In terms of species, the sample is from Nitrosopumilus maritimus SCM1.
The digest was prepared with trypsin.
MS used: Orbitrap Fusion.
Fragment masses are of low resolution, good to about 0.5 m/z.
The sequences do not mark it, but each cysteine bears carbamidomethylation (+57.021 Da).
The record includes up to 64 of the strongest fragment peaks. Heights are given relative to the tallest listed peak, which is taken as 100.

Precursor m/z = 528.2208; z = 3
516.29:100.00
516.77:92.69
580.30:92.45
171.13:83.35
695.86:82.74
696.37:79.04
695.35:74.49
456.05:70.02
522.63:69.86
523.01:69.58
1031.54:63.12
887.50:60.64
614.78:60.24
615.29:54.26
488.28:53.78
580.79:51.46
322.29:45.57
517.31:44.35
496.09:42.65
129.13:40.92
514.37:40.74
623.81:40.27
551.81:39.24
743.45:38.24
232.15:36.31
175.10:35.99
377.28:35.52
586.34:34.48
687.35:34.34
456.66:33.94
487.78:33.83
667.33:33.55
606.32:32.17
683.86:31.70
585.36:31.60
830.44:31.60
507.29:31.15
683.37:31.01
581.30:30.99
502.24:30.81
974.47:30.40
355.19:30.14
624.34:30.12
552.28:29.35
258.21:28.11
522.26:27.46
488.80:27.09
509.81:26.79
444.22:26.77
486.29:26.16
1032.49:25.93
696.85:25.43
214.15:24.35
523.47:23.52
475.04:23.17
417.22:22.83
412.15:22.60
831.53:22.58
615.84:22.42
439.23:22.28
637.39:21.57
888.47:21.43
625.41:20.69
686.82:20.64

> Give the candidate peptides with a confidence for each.
CGHGPQNHDEEFR, probability 99%

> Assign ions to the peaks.
175.10 y1+
322.29 y2+
580.30 y4+
695.35 y5+
586.34 y9++
614.78 y10++
683.37 y11++
456.05 y11+++
475.04 y12+++
355.19 b3+
412.15 b4+
637.39 b6+
502.24 b9++
522.63 precursor-H2O+++

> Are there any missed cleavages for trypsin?
No site was missed.

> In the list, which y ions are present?
y1, y2, y4, y5, y9, y10, y11 and y12.

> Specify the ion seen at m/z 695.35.
m/z 695.35 is identified as y5+, representing the last 5 residues (DEEFR), charge 1+.